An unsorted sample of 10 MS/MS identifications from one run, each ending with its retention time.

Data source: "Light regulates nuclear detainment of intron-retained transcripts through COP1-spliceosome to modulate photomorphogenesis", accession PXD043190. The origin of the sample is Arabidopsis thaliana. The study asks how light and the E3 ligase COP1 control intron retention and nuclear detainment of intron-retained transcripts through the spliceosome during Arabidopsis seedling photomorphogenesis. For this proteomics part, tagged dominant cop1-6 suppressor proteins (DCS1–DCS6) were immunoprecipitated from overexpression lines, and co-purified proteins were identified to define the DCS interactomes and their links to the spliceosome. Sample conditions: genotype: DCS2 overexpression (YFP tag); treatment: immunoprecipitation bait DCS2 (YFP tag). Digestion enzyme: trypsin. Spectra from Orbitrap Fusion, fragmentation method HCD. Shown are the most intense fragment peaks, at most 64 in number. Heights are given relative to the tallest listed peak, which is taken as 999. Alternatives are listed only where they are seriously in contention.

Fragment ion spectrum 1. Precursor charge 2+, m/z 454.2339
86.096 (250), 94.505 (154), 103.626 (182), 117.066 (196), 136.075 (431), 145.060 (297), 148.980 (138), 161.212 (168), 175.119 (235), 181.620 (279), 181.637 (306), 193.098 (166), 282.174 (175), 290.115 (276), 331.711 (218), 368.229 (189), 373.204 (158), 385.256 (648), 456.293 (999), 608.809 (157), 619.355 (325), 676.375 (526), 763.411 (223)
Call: GSSGYAPIR
Certainty: firm
Identified fragments:
ion	m/z
y1	175.119
y3	385.256
y4	456.293
y5	619.355
y6	676.375
y7	763.411
b2	145.060
y3-NH3	368.229
y7-H2O^2	373.204
a2	117.066
imm L/I	86.096
imm Y	136.075
Recorded at 24.4 min

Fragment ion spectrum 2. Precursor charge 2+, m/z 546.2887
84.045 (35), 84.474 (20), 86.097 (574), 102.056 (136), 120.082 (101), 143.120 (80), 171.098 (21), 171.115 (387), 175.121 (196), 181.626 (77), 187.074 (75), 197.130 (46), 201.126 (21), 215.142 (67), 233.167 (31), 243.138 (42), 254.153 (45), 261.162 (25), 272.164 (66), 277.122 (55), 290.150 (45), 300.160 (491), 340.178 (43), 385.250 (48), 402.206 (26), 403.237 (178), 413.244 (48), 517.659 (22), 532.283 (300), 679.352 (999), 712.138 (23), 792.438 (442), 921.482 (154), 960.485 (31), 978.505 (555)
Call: LGEIFELDR
Certainty: firm
Identified fragments:
ion	m/z
y1	175.121
y2	290.150
y3	403.237
y4	532.283
y5	679.352
y5^2	340.178
y6	792.438
y7	921.482
y8	978.505
b2	171.115
b3	300.160
b4	413.244
y8-H2O	960.485
a2	143.120
a3	272.164
a4	385.250
internal GE	187.074
internal EI-CO	215.142
internal IF-CO	233.167
internal EI	243.138
internal IF	261.162
internal FE	277.122
imm E-H2O	84.045
imm L/I	86.097
imm E	102.056
imm F	120.082
Recorded at 82.7 min

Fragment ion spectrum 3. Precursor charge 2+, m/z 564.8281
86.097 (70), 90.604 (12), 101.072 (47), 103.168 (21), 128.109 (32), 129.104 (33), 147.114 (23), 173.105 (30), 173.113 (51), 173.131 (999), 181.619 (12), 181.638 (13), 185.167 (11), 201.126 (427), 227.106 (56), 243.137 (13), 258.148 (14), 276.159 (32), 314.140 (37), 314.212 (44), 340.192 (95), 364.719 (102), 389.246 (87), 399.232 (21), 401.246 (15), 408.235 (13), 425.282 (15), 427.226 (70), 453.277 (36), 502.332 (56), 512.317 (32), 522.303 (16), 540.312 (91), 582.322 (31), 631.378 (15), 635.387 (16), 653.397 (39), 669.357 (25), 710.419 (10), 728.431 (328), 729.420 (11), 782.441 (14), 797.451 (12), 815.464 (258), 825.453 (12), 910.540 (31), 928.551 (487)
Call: TVLSPEIIEK
Certainty: firm
Identified fragments:
ion	m/z
y1	147.114
y2	276.159
y3	389.246
y4	502.332
y5	631.378
y6	728.431
y6^2	364.719
y7	815.464
y7^2	408.235
y8	928.551
b2	201.126
b3	314.212
b4	401.246
y1-H2O	129.104
y2-H2O	258.148
y6-H2O	710.419
y7-H2O	797.451
y7-H2O^2	399.232
y8-H2O	910.540
a2	173.131
internal PE	227.106
internal EI	243.137
internal SPE	314.140
internal PEI	340.192
internal LSPE	427.226
internal PEII	453.277
internal PEIIE	582.322
imm L/I	86.097
Recorded at 65.2 min

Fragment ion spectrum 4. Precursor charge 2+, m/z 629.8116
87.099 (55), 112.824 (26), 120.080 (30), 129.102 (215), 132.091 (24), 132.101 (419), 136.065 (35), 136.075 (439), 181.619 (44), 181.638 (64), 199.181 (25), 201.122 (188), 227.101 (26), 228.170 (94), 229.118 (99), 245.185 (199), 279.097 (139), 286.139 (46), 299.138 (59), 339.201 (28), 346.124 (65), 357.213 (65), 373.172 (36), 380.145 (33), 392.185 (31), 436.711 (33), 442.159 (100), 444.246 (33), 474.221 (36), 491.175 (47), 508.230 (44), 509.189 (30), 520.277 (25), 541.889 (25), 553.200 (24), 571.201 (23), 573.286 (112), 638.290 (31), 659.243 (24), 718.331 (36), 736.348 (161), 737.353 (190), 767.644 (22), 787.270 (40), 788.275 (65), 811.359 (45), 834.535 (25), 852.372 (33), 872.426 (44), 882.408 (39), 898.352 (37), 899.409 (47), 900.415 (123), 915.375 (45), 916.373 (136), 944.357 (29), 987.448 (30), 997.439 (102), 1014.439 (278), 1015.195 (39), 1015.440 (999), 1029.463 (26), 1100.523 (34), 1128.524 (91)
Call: VKESEYYDIL
Certainty: firm
Identified fragments:
ion	m/z
y1	132.101
y2	245.185
b2	228.170
b3	357.213
b4	444.246
b5	573.286
b6	736.348
b7	899.409
b8	1014.439
b3-H2O	339.201
b6-H2O	718.331
internal ESE	346.124
internal SEY	380.145
internal YYD	442.159
internal KESE	474.221
internal ESEY	509.189
internal EYYD	571.201
imm Y	136.075
Recorded at 75.1 min

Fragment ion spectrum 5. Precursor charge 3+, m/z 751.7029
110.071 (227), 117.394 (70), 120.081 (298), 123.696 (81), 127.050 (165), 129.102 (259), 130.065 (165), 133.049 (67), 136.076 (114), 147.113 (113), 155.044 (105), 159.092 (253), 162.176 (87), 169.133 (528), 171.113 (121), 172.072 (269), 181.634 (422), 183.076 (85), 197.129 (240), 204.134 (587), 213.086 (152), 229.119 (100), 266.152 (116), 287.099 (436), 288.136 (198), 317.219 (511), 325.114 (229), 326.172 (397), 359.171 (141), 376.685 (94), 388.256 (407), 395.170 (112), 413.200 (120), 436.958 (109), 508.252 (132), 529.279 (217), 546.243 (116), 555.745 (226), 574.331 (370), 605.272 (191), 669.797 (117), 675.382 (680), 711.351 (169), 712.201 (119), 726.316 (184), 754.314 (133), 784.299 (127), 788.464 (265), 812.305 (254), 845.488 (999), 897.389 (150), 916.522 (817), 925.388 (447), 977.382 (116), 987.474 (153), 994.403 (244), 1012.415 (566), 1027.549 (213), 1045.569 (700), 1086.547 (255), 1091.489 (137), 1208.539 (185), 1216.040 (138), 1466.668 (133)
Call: GNDMEQHISPVEAGLTWAIGK
Certainty: firm
Identified fragments:
ion	m/z
y1	147.113
y2	204.134
y3	317.219
y4	388.256
y5	574.331
y6	675.382
y7	788.464
y8	845.488
y9	916.522
y10	1045.569
b2	172.072
b3	287.099
b7	812.305
b8	925.388
b9	1012.415
b11	1208.539
y1-H2O	129.102
y10-H2O	1027.549
b2-NH3	155.044
b9-H2O	994.403
a7	784.299
a8	897.389
internal PV-CO	169.133
internal GL	171.113
internal PV	197.129
internal VE	229.119
internal TW	288.136
internal PVE	326.172
internal TWA	359.171
internal EQH	395.170
internal SPVE	413.200
internal EQHI	508.252
imm H	110.071
imm W	159.092
Recorded at 100.2 min

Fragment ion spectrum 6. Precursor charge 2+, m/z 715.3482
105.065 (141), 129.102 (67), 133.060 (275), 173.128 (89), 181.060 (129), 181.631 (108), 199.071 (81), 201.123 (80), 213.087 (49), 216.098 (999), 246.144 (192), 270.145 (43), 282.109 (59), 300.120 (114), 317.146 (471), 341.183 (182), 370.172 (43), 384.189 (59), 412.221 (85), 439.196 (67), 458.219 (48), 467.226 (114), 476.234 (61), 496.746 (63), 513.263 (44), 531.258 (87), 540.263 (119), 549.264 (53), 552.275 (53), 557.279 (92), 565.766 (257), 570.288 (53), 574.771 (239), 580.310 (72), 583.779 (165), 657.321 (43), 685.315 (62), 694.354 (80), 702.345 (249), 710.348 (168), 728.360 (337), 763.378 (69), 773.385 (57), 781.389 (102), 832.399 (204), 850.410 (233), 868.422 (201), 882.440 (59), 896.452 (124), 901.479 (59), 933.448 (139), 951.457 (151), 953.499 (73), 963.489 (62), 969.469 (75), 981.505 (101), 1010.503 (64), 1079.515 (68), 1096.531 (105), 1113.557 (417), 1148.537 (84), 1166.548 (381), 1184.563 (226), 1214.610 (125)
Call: SQTPDKAPAGGSSIN
Certainty: firm
Identified fragments:
ion	m/z
y1	133.060
y2	246.144
y8	702.345
y9	773.385
y10	901.479
y12	1113.557
y12^2	557.279
y13	1214.610
b2	216.098
b3	317.146
b6	657.321
b7	728.360
b9	896.452
b11	1010.503
b12^2	549.264
b13	1184.563
y8-NH3	685.315
y12-NH3	1096.531
b2-NH3	199.071
b3-NH3	300.120
b7-H2O	710.348
b11-H2O^2	496.746
b12-H2O	1079.515
b12-H2O^2	540.263
b13-H2O	1166.548
b13-H2O^2	583.779
internal SI-CO	173.128
internal SI	201.123
internal PD	213.087
internal PDK	341.183
internal PAGGS	370.172
internal PDKA	412.221
internal PDKAPA	580.310
Recorded at 22.6 min

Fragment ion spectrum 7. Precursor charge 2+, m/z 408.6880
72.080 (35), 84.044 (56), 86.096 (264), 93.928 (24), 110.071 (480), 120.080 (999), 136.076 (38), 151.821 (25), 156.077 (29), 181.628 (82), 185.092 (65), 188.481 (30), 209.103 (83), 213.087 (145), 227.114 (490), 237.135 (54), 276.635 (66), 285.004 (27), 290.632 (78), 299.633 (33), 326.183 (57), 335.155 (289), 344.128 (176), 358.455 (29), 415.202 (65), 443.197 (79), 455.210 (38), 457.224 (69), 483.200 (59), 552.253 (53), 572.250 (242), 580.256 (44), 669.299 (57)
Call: FPDMVHA
Certainty: firm
Identified fragments:
ion	m/z
y2	227.114
y3	326.183
y4	457.224
y5	572.250
y6	669.299
y6^2	335.155
y2-H2O	209.103
internal PD-CO	185.092
internal PD	213.087
internal VH	237.135
internal PDM	344.128
internal PDMV	443.197
internal DMVH	483.200
internal PDMVH	580.256
imm V	72.080
imm H	110.071
imm F	120.080
Recorded at 54.6 min

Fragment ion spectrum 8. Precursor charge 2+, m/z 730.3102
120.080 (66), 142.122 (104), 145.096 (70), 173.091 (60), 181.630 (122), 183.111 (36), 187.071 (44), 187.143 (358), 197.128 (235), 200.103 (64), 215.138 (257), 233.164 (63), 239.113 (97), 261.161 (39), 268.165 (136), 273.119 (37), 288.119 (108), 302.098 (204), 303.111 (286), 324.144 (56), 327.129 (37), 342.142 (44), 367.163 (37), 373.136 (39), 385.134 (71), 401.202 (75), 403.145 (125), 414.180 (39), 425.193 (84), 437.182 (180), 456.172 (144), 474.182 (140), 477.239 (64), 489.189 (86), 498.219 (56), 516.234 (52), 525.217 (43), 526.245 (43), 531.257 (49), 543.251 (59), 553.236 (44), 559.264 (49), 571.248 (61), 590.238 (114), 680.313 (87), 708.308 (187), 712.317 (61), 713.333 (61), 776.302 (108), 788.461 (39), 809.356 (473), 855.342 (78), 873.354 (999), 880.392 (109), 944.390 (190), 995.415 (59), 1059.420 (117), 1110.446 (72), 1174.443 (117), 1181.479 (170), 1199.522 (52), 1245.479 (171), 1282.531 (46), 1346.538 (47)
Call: ITADDAPGETWHM(ox)
Certainty: firm
Identified fragments:
ion	m/z
y2	303.111
y3	489.189
y4	590.238
y6	776.302
y7	873.354
y7^2	437.182
y8	944.390
y9	1059.420
y10	1174.443
y11	1245.479
y12	1346.538
b2	215.138
b4	401.202
b5	516.234
y2-CH4SO	239.113
y3-CH4SO	425.193
y7-CH4SO	809.356
y7-H2O	855.342
y8-CH4SO	880.392
y9-CH4SO	995.415
y10-CH4SO	1110.446
y11-CH4SO	1181.479
y12-CH4SO	1282.531
b2-H2O	197.128
b3-H2O	268.165
b5-H2O	498.219
a2	187.143
internal TA-CO	145.096
internal TA	173.091
internal AD	187.071
internal TAD	288.119
internal ADD	302.098
internal WH	324.144
internal ADDA	373.136
internal TADD	403.145
internal PGETW	571.248
internal PGETWH	708.308
Recorded at 50.3 min

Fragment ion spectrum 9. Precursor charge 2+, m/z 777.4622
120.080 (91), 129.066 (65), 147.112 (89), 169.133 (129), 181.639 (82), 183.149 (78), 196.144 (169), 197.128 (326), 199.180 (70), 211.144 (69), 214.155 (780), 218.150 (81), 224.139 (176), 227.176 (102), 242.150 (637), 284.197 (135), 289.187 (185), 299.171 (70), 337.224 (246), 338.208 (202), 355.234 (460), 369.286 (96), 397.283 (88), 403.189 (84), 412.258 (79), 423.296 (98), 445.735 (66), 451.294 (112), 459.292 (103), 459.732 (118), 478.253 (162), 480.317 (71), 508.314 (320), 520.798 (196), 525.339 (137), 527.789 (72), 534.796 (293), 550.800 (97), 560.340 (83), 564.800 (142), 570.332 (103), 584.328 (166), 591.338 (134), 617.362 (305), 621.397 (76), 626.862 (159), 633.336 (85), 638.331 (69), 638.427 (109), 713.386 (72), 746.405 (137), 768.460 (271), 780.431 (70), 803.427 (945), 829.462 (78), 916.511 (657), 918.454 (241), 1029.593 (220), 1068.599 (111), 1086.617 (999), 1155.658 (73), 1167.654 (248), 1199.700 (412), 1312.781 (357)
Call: QILLGLIGEGTGIAAK
Certainty: firm
Identified fragments:
ion	m/z
y1	147.112
y2	218.150
y3	289.187
y5	459.292
y6	560.340
y7	617.362
y8	746.405
y9	803.427
y10	916.511
y11	1029.593
y12	1086.617
y13	1199.700
y14	1312.781
b2	242.150
b3	355.234
b5	525.339
b6	638.427
y12-H2O	1068.599
b2-H2O	224.139
b3-H2O	337.224
b3-NH3	338.208
b4-NH3	451.294
b5-NH3	508.314
b6-NH3	621.397
a2	214.155
precursor-H2O^2	768.460
internal IL-CO	199.180
internal IL	227.176
internal LLG	284.197
internal ILLG	397.283
Recorded at 104.2 min

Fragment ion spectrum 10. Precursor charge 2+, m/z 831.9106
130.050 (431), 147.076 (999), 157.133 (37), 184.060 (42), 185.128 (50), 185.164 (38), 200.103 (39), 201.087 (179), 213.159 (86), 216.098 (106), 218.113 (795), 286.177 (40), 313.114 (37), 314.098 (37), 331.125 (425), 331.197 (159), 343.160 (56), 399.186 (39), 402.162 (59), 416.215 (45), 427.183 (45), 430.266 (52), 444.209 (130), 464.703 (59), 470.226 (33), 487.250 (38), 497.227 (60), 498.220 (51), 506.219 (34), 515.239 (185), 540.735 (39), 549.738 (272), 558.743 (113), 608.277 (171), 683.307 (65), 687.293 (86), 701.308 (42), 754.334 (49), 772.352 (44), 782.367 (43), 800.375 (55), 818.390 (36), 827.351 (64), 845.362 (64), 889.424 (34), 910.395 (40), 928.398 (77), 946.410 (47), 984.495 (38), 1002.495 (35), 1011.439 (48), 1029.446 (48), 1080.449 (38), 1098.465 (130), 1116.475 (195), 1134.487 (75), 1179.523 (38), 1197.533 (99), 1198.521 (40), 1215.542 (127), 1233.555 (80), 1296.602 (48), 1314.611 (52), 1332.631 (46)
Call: TNDLAGDGTTTSVVLAQ
Certainty: firm
Identified fragments:
ion	m/z
y1	147.076
y2	218.113
y3	331.197
y4	430.266
b2	216.098
b3	331.125
b4	444.209
b7	687.293
b9	845.362
b10	946.410
b12	1134.487
b13	1233.555
b14	1332.631
y1-NH3	130.050
y2-H2O	200.103
y2-NH3	201.087
b3-H2O	313.114
b3-NH3	314.098
b4-NH3	427.183
b5-NH3	498.220
b9-H2O	827.351
b10-H2O	928.398
b11-H2O	1029.446
b12-H2O	1116.475
b13-H2O	1215.542
b14-H2O	1314.611
a4	416.215
internal LA-CO	157.133
internal LA	185.128
internal VL-CO	185.164
internal VL	213.159
internal SVV	286.177
internal NDL	343.160
Recorded at 74.4 min